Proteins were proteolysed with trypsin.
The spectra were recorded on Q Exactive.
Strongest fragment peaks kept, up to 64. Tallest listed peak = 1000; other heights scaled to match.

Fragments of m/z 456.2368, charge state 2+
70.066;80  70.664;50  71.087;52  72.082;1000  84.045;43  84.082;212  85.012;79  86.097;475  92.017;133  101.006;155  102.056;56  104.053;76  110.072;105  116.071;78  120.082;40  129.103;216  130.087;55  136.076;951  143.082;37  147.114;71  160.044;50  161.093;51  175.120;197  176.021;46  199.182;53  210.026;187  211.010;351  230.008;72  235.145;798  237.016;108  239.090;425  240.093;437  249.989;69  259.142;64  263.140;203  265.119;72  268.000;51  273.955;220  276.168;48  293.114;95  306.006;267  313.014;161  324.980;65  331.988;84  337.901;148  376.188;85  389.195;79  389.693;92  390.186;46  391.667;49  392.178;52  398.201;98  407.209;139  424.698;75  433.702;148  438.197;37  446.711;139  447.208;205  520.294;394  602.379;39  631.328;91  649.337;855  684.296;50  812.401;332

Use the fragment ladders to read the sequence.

The precursor ion (m/z 456.2368, charge 2+) has a neutral mass of 910.459 Da.

Here is the y series, read from the C-terminus and starting from water plus a proton (19.018):
y1 175.120: +156.102 = R
y2 276.168: +101.048 = T
y3 407.209: +131.041 = M
y4 520.294: +113.085 = L/I
y5 649.337: +129.043 = E
y6 812.401: +163.064 = Y
The whole peptide (MH+) lies 99.07 above the last y ion, matching V

The peptide assignment is VYELMTR, for which the calculated mass is 910.458 Da. These steps cannot tell L from I.

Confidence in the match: 0.99
Ion assignments:
  72.082 imm. V
  84.045 imm. E-H2O
  86.097 imm. L/I
  102.056 imm. E
  104.053 imm. M
  136.076 imm. Y
  175.120 y1
  235.145 a2
  259.142 y2-NH3
  263.140 b2
  265.119 internal YE-CO
  276.168 y2
  293.114 internal YE
  389.195 y3-H2O
  390.186 y3-NH3
  407.209 y3
  520.294 y4
  631.328 y5-H2O
  649.337 y5
  812.401 y6